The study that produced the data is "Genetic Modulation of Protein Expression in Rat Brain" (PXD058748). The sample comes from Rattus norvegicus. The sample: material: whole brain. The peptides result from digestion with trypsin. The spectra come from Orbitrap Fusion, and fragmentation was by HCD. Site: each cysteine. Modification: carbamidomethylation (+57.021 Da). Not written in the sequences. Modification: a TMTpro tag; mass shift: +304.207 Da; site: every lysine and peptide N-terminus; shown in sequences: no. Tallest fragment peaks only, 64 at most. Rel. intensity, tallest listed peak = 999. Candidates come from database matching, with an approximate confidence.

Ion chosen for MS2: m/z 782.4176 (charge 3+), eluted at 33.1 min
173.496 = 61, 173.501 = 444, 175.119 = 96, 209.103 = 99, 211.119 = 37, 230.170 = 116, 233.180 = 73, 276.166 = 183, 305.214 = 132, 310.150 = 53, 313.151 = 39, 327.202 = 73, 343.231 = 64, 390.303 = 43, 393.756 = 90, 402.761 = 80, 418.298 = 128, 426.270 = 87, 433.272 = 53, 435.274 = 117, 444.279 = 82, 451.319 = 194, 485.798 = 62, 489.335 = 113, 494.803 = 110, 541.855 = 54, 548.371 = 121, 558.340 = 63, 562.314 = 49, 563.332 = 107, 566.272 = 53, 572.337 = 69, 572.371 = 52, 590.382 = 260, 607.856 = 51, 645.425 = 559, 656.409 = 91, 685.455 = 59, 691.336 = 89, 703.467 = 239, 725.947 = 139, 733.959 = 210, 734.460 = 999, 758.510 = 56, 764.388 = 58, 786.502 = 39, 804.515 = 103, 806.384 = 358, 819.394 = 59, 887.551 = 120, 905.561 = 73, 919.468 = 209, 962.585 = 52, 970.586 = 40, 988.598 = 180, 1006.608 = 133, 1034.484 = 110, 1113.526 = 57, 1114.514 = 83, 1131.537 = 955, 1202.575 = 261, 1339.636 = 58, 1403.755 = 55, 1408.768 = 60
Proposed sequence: IATITTTHAPSQQGTQETR (confidence 99%)
Modifications: only the fixed ones; Calculated monoisotopic mass: 2344.2307 Da; Precursor error: +0.1 ppm; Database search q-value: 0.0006; Precursor neutral mass: 2344.231 Da; Order not shown by the fragments: S11-Q12, G14-E17
Marked peaks:
m/z 175.119: y_1
m/z 209.103: int(HA)
m/z 276.166: y_2
m/z 305.214: intact tag
m/z 310.150: int(THA)
m/z 313.151: int(PSQ)
m/z 390.303: a_1
m/z 418.298: b_1
m/z 489.335: b_2
m/z 563.332: b_8-18(2+)
m/z 566.272: y_10(2+)
m/z 572.337: b_8(2+)
m/z 572.371: b_3-18
m/z 590.382: b_3
m/z 607.856: b_9(2+)
m/z 685.455: b_4-18
m/z 691.336: y_6
m/z 703.467: b_4
m/z 786.502: b_5-18
m/z 804.515: b_5
m/z 819.394: y_7
m/z 887.551: b_6-18
m/z 905.561: b_6
m/z 988.598: b_7-18
m/z 1006.608: b_7
m/z 1034.484: y_9
m/z 1113.526: y_10-18
m/z 1114.514: y_10-17
m/z 1131.537: y_10
m/z 1202.575: y_11
m/z 1339.636: y_12